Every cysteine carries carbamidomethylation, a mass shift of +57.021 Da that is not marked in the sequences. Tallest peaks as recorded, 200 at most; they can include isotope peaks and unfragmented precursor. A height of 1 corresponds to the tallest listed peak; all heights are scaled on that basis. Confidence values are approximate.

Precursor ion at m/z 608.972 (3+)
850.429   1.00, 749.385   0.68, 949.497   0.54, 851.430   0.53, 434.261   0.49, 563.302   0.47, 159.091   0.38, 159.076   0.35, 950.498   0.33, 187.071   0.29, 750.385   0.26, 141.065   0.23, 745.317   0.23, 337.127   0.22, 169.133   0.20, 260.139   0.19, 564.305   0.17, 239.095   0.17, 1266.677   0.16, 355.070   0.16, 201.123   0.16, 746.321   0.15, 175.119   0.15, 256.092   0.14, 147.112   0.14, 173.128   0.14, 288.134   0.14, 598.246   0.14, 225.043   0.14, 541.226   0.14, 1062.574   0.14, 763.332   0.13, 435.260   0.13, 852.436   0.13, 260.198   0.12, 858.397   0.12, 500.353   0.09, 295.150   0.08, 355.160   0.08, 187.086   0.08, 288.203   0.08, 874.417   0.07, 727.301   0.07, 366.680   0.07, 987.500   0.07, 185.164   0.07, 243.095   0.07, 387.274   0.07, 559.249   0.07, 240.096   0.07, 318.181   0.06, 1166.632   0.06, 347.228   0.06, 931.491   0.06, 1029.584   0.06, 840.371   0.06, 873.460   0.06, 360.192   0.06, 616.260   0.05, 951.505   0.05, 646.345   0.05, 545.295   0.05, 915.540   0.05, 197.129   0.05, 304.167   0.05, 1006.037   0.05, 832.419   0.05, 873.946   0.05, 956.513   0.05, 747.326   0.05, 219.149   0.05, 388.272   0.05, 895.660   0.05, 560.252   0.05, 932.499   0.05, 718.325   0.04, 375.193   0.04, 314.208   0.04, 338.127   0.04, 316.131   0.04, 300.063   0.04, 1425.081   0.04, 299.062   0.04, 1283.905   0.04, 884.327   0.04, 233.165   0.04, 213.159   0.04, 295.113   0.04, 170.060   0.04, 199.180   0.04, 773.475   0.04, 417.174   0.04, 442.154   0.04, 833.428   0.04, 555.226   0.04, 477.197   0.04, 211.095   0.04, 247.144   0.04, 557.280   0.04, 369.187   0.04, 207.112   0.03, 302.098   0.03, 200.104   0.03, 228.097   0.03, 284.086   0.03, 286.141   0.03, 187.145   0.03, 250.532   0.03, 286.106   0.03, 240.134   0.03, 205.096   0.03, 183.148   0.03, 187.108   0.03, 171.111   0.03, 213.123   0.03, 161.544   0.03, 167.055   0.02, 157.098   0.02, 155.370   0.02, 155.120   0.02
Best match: GEDGTVGFIVTWESSLK
Assignment confidence: 99%
Competing matches: none close
Modified residues: none | Molecular formula: C82H125N19O28 | Calculated mass: 1823.8941 Da | Explained intensity: 68% | Backbone bonds with an ion: 13 of 16 | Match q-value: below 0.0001 | Species: Bdellovibrio bacteriovorus | Observed mass: 1823.894 Da | Order not fixed by the main ion series: G1-E2, G4-V6
Ions assigned:
- y1, 147.112
- int. VG, 157.098
- a2, 159.076
- immonium W, 159.091
- int. TV-CO, 173.128
- int. IV-CO, 185.164
- b2, 187.071
- int. TV, 201.123
- int. GF, 205.096
- int. IV, 213.159
- int. TW-CO, 260.139
- y2, 260.198
- b3-H2O, 284.086
- int. TW, 288.134
- b3, 302.098
- int. VGF, 304.167
- int. IVT, 314.208
- int. WE, 316.131
- int. GFI, 318.181
- y3, 347.228
- y6-NH3^2+, 366.680
- y6^2+, 375.193
- int. TWE, 417.174
- y4, 434.261
- y4 13C, 435.260
- b5-H2O, 442.154
- b6-H2O, 541.226
- y5-H2O, 545.295
- y5, 563.302
- y5 13C, 564.305
- b7-H2O, 598.246
- b7, 616.260
- b8-H2O, 745.317
- b8-H2O 13C, 746.321
- b8-H2O 13C2, 747.326
- y6, 749.385
- y6 13C, 750.385
- b8, 763.332
- y7-H2O, 832.419
- y7-H2O 13C, 833.428
- y7, 850.429
- y7 13C, 851.430
- y7 13C2, 852.436
- b9-H2O, 858.397
- y8-H2O, 931.491
- y8-H2O 13C, 932.499
- y8, 949.497
- y8 13C, 950.498
- y8 13C2, 951.505
- y9, 1062.574
- y11, 1266.677
Apparently also in the isolation window: VKDDSESLLLPVYMGVEHNAASWLVLR (5+), giving y1 175.119, y2 288.203, y3 387.274, y4 500.353, b8 874.417, y8 915.540, b9 987.500, y9 1029.584

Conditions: Sample conditions: organism: Bdellovibrio bacteriovorus; material: cells; extract: whole cell extract; method: Q Exactive, HCD, 120 min gradient. The protease used was trypsin. Fragmentation type: HCD.